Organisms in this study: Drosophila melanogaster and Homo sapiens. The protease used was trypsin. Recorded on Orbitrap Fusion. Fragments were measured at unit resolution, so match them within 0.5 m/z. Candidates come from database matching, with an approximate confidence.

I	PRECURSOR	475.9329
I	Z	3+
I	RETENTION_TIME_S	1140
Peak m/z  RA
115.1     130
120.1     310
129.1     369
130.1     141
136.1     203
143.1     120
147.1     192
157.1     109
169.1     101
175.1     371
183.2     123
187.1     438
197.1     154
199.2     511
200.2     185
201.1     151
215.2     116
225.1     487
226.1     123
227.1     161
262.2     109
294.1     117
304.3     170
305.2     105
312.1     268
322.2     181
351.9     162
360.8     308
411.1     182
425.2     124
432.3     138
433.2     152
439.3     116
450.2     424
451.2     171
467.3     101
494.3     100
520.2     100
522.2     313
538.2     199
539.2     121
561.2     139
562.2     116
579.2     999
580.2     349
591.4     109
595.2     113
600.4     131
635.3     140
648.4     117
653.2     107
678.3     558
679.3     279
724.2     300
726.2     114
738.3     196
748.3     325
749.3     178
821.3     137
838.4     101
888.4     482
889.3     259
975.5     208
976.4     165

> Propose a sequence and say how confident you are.
LISHSPLVEQFR
Reliability: confident, 99%

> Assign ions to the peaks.
175.1 y1 | 322.2 y2 | 450.2 y3 | 579.2 y4 | 678.3 y5 | 888.4 y7 | 975.5 y8 | 600.4 y10²⁺ | 227.1 b2 | 538.2 b5 | 635.3 b6 | 748.3 b7 | 157.1 y1-H2O | 561.2 y4-H2O | 520.2 b5-H2O | 199.2 a2 | 433.2 b4-H2O or y3-NH3 | 120.1 Imm-F | 580.2 y4+i | 679.3 y5+i | 749.3 b7+i | 889.3 y7+i